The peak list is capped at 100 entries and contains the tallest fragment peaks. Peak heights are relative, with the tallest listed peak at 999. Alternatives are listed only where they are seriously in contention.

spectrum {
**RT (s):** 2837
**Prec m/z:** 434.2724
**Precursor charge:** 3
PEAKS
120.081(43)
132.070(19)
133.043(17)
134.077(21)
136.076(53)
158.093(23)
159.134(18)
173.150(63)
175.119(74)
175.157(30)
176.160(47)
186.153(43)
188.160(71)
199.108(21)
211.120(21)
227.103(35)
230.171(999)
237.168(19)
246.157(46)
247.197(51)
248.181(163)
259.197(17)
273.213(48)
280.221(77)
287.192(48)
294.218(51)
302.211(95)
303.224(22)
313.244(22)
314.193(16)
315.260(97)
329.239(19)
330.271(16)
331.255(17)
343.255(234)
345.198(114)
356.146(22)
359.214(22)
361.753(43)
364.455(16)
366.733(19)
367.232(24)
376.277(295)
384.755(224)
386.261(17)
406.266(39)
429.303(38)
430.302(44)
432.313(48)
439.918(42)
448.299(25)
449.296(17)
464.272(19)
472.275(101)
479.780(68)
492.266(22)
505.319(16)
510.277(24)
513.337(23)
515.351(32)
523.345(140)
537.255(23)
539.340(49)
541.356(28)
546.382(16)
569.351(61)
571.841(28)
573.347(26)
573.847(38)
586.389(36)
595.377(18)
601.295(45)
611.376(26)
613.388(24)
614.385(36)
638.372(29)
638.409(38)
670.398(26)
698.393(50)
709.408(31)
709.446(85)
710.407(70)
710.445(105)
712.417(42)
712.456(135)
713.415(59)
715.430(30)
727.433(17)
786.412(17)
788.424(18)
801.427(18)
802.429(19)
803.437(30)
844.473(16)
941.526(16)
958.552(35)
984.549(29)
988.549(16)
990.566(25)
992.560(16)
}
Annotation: y1 at 376.28, y3++ at 302.21, y4++ at 366.73, y6 at 958.55, y6++ at 479.78, b1 at 343.26, b3 at 569.35, b4 at 698.39, y2-NH3 at 515.35, y3-NH3 at 586.39, y4-NH3 at 715.43, y5-NH3 at 844.47, y6-NH3 at 941.53, a1 at 315.26, a3 at 541.36, a4 at 670.40, tag ion at 230.17
Likeliest peptide: [TMT6plex]-LPEEARK[TMT6plex] (fair, 80%)
Precursor neutral mass: 1299.795 Da

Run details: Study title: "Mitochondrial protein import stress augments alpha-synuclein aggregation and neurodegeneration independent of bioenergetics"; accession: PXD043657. Derived from Mus musculus. Experimental condition: material: spinal cord, Triton X-100 insoluble fraction; extract: 0.5% Triton X-100 insoluble fraction. Peptides were generated by digestion with trypsin. MS used: Orbitrap Fusion Lumos.